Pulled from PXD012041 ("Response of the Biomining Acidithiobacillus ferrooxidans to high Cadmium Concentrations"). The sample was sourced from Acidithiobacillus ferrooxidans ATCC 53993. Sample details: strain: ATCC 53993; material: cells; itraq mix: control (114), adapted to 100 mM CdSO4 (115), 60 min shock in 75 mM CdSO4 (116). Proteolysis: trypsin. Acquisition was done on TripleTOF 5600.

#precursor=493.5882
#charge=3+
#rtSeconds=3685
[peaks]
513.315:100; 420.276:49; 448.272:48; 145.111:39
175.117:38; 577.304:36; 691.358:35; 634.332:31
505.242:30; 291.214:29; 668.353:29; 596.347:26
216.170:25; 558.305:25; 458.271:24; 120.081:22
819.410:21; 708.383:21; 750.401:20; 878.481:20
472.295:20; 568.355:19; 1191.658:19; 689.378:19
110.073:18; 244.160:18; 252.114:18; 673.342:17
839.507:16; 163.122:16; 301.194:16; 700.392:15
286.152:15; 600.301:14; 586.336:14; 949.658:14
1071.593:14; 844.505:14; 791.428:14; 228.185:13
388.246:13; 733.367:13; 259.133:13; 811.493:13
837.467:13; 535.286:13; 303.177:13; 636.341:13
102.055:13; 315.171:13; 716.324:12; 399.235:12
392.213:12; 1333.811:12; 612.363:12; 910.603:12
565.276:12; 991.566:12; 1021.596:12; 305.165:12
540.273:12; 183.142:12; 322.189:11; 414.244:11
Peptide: (itraq4)-VGFEGGQM(ox)PLQR
P(correct): 99%
Molecular formula: C61[13C]3H103N18[15N]O19S; Error: -2.8 ppm; Share of listed intensity explained: 41%; Bond coverage: 9 of 11; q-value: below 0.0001; Taxon: Acidithiobacillus ferrooxidans; Neutral mass: 1477.743 Da; Stretches of unproven order: V1-G2, P9-L10
Peak identities:
102.055  E immonium
120.081  F immonium
145.111  cleaved tag
175.117  y1
286.152  y2-NH3
301.194  b2
303.177  y2
399.235  y3-NH3
420.276  a3
448.272  b3
513.315  y4
577.304  b4
596.347  y5-CH4SO
634.332  b5
673.342  b6-H2O
691.358  b6
819.410  b7